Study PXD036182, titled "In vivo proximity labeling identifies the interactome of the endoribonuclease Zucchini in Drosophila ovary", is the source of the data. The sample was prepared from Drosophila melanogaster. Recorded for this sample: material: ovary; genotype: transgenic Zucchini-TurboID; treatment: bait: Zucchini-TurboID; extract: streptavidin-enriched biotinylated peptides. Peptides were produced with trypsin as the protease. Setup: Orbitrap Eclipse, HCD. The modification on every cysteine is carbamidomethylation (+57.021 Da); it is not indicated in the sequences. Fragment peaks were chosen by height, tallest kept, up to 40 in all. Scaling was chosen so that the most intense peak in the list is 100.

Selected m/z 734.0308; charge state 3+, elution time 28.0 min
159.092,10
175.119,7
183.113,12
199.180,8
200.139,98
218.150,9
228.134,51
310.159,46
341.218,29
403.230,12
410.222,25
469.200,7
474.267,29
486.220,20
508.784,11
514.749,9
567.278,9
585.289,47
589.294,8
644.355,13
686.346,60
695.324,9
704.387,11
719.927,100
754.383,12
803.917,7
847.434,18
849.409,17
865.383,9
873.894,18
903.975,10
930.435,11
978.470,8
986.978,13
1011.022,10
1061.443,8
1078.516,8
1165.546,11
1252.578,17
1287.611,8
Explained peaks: 159.092 [W immonium]; 200.139 [a2+]; 218.150 [y2+]; 228.134 [b2+]; 341.218 [b3+]; 403.230 [y4+]; 469.200 [internal-PDAGQ]; 474.267 [y5+]; 589.294 [y6+]; 686.346 [y7+]; 695.324 [y13++]; 849.409 [y8+]; 865.383 [y16-NH3++]; 873.894 [y16++]; 930.435 [y17++]; 978.470 [y18-NH3++]; 986.978 [y18++]; 1078.516 [y10+]; 1165.546 [y11+]; 1252.578 [y12+]
Interpretation: NIIIWGNHSSTQYPDAGQAK
Certainty: 99%
Monoisotopic mass: 2199.0709 Da
Mass error: -0.1 ppm
Cleavages seen: 13 of 19
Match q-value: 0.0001